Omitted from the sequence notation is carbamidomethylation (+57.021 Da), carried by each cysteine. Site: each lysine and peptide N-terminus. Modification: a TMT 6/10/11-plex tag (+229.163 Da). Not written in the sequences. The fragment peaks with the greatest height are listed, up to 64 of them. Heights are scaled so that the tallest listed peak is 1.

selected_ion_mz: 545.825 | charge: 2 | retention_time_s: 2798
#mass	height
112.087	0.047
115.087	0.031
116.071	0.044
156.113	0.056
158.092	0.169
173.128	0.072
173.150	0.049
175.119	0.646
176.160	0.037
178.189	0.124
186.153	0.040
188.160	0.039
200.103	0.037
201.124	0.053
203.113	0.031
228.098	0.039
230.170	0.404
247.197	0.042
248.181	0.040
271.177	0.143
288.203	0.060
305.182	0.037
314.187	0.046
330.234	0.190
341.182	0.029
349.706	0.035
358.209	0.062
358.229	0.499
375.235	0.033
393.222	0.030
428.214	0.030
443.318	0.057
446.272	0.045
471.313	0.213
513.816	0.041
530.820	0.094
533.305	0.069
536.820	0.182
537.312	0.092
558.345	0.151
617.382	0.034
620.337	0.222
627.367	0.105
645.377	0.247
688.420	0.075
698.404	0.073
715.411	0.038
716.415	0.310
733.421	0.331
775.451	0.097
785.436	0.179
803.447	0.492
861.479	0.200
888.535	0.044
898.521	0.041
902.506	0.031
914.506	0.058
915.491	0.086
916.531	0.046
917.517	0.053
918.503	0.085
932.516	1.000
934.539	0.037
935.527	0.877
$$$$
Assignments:
mz,ion
175.119,y1
288.203,y2
375.235,y3
446.272,y4
533.305,y5
620.337,y6
733.421,y7
358.229,b1
471.313,b2
558.345,b3
645.377,b4
716.415,b5
803.447,b6
916.531,b7
158.092,y1-NH3
271.177,y2-NH3
358.209,y3-NH3
715.411,y7-H2O
627.367,b4-H2O
698.404,b5-H2O
785.436,b6-H2O
898.521,b7-H2O
330.234,a1
443.318,a2
617.382,a4
688.420,a5
775.451,a6
888.535,a7
536.820,prec-H2O++
537.312,prec-NH3++
173.128,IS-CO internal
201.124,IS internal
112.087,immonium R-NH3
230.170,cleaved tag
Plausible peptides:
1. QISSASLR (very high, 99%)
Theoretical neutral mass: 1089.6345 Da; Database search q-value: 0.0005; Protein: Mitochondrial brown fat uncoupling protein 1 (UCP1, P25874); Measured neutral mass: 1089.635 Da

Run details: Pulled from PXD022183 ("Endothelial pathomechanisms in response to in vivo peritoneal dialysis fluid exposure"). The sample was sourced from Homo sapiens. Proteins were proteolysed with trypsin. Instrument used: Q Exactive. Fragmentation used: HCD.